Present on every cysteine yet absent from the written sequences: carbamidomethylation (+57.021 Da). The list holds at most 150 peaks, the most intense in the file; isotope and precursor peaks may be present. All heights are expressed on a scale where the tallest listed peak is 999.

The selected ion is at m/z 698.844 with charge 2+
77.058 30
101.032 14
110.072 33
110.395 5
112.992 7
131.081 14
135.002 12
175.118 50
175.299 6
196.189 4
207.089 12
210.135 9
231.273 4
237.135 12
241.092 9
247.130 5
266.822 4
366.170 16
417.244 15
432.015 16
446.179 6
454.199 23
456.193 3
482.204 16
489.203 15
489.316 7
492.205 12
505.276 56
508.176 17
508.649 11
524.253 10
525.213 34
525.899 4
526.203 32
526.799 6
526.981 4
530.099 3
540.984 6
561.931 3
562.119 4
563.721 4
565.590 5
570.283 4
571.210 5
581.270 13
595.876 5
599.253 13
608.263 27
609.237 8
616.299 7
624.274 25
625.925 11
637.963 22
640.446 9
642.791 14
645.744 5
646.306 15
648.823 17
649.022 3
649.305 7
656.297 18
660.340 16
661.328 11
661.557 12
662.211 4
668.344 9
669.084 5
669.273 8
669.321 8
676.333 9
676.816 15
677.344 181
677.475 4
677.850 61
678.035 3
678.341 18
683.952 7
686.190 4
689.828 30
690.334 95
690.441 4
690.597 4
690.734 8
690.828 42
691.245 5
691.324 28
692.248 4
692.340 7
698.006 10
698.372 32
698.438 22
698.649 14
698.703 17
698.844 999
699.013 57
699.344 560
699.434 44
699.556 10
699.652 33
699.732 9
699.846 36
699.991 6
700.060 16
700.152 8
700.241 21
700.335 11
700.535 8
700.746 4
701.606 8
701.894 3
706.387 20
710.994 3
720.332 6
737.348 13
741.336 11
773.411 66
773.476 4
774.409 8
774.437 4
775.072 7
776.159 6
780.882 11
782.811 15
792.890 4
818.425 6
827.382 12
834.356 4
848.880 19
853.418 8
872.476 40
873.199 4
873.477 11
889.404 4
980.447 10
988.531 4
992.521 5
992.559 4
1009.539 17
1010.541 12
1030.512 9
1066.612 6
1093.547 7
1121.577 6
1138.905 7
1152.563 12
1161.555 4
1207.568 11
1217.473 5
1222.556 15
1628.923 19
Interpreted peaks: y1 +R at 175.118 | y3 +LE at 417.244 | y5 +NE at 660.340 | y6 +I at 773.411 | y7 +V at 872.476 | y8 +H at 1009.539 | y8++ at 505.276 | y11++ +GTE at 648.823 | b5 at 525.213 | b6 +V at 624.274 | b7 +I at 737.348 | b9 +NE at 980.447 | b10 +L at 1093.547 | b11 +E at 1222.556 | y8-NH3 at 992.521 | y9-NH3 at 1121.577 | b3-H2O at 241.092 | b8-NH3 at 834.356 | b9-NH3++ at 482.204 | p-H2O++ at 689.828 | p-NH3++ at 690.334 | p++ at 698.844 | immonium H at 110.072 | p++ M+1 at 699.344 | y6 M+1 at 774.409 | y7 M+1 at 873.477 | y8 M+1 at 1010.541
Interpretation: [Carbamyl]-GGTEHVINELER
Est. probability: 80%
Competing matches: n/a

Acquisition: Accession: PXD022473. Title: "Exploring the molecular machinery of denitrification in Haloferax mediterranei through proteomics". Derived from Haloferax mediterranei ATCC 33500. The sample: strain: R-4 (ATCC 33500); material: membrane fraction (detergent micelles); genotype: wild type; treatment: anaerobic with 50 mM nitrate (denitrifying); time: 6 days anaerobic incubation; medium: 20% salt water with 0.5% yeast extract; extract: Triton X-100 solubilised membrane proteins; method: reversed-phase peptide LC, positive ESI QTOF, Auto MS/MS. Digestion: trypsin. These are CID spectra.